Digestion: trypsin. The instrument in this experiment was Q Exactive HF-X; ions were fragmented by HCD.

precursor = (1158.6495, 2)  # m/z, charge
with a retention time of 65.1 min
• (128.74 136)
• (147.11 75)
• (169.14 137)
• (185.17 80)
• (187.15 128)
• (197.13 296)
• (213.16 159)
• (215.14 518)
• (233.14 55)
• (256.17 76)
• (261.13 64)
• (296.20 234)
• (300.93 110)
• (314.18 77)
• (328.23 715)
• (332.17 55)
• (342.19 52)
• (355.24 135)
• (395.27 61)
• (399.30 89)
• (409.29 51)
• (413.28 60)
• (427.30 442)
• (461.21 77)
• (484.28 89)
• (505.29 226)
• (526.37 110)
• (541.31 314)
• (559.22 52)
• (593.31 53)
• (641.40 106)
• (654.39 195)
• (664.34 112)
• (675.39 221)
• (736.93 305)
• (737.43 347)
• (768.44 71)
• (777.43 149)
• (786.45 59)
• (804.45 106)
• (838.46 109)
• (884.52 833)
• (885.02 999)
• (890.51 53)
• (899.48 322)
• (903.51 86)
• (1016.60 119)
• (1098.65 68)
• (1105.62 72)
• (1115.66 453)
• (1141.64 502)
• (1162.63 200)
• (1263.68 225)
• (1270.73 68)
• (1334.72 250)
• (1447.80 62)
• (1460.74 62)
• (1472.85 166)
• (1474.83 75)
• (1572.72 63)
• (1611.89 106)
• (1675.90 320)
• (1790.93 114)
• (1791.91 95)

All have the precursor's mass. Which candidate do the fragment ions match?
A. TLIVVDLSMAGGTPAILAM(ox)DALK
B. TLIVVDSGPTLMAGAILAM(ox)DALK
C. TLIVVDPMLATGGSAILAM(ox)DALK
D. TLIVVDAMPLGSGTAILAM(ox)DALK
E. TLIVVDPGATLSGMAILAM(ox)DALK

TLIVVDPMLATGGSAILAM(ox)DALK, candidate C. Match counts for b and y ions: 12 for A, 12 for B, 16 for C, 13 for D and 12 for E.

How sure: confident, 99%
Peak labels:
147.11	y1
593.31	y5
664.34	y6
777.43	y7
890.51	y8
1105.62	y11
1162.63	y12
1263.68	y13
1334.72	y14
1447.80	y15
1675.90	y17
838.46	y17++
1790.93	y18
215.14	b2
328.23	b3
526.37	b5
641.40	b6
1611.89	y17-CH4SO
197.13	b2-H2O
409.29	b4-H2O
187.15	a2
314.18	internal VVD
332.17	internal LAM(ox)